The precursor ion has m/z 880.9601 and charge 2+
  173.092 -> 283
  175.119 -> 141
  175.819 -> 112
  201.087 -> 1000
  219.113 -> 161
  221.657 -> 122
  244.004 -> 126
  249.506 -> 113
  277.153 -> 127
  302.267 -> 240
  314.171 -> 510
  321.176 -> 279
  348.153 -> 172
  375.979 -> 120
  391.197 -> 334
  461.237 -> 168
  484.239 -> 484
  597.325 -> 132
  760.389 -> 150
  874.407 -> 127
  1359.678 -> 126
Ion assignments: a2 173.092 | b2 201.087 | internal-FA 219.113 | internal-YI 277.153 | b3 314.171 | y3 321.176 | internal-FAE 348.153 | internal-LNY 391.197 | b4 461.237 | y4 484.239 | y5 597.325 | y6 760.389
Top candidate: AEIFAEILNYIYSSK
Confidence in the match: 99%
Modified residues: none
Formula: C83H125N17O25
Precursor mass error: +1.4 ppm
Backbone bonds with an ion: 7 of 14
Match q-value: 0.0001
Source protein: Transcriptional regulator Kaiso (ZBTB33, Q86T24)
Taxon: Homo sapiens
Precursor neutral mass: 1759.906 Da
Stretches of unproven order: A1-E2, A5-N9, S13-K15

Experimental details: Sample origin: Homo sapiens. The sample: material: cells; extract: streptavidin pull-down of biotinylated proteins. Protease: trypsin. Note that the instrument was Q Exactive HF. The peak lists were processed by MaxQuant, which moves fragments of known charge to their 1+ m/z.